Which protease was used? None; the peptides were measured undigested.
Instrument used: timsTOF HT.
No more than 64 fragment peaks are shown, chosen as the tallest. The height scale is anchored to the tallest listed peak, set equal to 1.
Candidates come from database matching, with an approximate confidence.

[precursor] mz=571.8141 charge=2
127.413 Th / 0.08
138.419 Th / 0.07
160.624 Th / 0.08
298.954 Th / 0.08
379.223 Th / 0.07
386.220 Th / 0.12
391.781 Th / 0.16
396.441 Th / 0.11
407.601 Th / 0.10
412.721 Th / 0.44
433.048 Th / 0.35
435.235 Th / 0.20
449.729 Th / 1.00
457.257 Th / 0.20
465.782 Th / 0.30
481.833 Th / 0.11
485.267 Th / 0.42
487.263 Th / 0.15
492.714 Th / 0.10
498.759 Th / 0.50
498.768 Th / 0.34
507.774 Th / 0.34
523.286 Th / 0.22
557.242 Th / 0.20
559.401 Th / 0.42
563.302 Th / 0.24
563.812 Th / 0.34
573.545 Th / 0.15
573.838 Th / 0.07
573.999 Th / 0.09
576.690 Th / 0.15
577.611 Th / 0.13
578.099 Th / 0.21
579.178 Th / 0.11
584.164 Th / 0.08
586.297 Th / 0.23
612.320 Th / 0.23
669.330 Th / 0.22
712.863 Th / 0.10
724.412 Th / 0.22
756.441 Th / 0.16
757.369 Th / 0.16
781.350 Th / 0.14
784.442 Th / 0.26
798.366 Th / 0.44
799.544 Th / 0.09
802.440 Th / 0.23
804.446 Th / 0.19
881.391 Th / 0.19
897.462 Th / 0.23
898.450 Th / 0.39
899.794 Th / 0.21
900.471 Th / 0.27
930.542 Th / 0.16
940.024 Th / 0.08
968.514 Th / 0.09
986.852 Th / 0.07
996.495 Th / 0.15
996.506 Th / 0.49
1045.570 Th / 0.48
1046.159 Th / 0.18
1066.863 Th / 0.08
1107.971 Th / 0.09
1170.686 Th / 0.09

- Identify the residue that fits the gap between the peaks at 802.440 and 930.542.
  The two peaks differ by 128.102; this matches lysine (K), residue mass 128.095.

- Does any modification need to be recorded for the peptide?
  No modifications to list.

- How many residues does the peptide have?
  10 amino acid residues.

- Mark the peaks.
  802.440 -> y7, 930.542 -> y8 +K, 1045.570 -> y9 +D, 523.286 -> y9 2+, 612.320 -> b5, 669.330 -> b6 +G, 798.366 -> b7 +E, 996.506 -> b9 +VV, 498.759 -> b9 2+, 457.257 -> y4-NH3, 784.442 -> y7-H2O, 781.350 -> b7-NH3, 968.514 -> a9, 563.302 -> parent-NH3 2+

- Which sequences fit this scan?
  PDKDRGEVVK
Assignment confidence: 99%

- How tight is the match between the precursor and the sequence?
  The m/z calculates to 571.8118, so the error is +3.9 ppm.

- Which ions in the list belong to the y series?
  y7, y8 and y9.

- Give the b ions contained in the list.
  b5, b6, b7 and b9.

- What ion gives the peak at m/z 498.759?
  The peak at m/z 498.759 comes from b9 2+, that is, the first 9 residues (PDKDRGEVV), charge 2+.